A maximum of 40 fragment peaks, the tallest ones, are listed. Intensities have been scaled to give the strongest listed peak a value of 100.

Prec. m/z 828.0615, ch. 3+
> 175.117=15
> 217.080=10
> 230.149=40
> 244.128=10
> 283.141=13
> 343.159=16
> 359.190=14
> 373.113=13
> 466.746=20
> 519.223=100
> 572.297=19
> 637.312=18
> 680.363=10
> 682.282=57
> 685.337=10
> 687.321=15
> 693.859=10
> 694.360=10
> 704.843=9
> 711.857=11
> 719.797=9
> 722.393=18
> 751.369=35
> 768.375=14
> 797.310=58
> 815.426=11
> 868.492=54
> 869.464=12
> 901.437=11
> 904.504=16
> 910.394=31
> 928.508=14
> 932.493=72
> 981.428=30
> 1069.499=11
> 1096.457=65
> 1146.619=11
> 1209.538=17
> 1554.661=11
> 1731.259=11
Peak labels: 519.223 (y4), 682.282 (y5), 797.310 (y6), 910.394 (y7), 981.428 (y8), 1096.457 (y9), 1209.538 (y10), 1554.661 (y13), 230.149 (b2), 359.190 (b3), 572.297 (b5), 687.321 (b6), 815.426 (b7), 928.508 (b8), 637.312 (b11++), 693.859 (b12++), 751.369 (b13++), 244.128 (y2-H2O), 685.337 (b12-NH3++), 217.080 (internal SE), 343.159 (internal ENV), 373.113 (internal PC(cam)D), 694.360 (b12++ isotope)
Shortlist: {"TKENVDKLSEELDALDYPC(cam)DK": "high, 99%"}
Modifications: carbamidomethylation on C19
Monoisotopic mass: 2481.1581 Da
Precursor mass error: +1.8 ppm
Share of listed intensity explained: 66%
Cleavages seen: 13 of 20
Source protein: ATP-dependent RNA helicase DbpA (dbpA, A0ABN3ZFV8)
Organism: Bacillus atrophaeus
Observed mass: 2481.163 Da

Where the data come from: Species of origin: Bacillus atrophaeus ATCC 9372. Experimental condition: strain: ATCC 9372; material: spores; extract: SDS-PAGE single band, trypsin digest. Digestion enzyme: trypsin. Spectra from Q Exactive HF.